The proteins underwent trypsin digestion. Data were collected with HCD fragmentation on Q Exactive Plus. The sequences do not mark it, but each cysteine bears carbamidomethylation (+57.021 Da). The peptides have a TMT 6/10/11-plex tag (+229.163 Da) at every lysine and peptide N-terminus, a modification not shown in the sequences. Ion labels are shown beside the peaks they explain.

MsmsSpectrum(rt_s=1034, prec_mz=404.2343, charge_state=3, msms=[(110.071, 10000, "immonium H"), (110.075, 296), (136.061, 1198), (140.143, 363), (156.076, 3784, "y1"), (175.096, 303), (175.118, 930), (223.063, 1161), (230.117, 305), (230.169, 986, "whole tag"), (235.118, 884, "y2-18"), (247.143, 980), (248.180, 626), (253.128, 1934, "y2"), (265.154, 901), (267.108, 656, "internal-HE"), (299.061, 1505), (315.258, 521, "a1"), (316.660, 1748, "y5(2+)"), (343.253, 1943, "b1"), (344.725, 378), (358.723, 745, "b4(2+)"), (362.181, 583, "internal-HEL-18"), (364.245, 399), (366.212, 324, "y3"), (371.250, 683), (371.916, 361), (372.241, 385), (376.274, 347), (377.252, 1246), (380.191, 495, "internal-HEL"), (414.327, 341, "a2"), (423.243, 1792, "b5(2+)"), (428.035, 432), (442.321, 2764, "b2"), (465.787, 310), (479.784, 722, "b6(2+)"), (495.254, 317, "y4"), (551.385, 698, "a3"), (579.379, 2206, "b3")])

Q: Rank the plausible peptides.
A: LVHHELPH (99%)

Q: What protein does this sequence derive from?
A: Cytochrome c oxidase subunit 5B, mitochondrial (cox5b2, Q0P3U4), residues 119 to 126.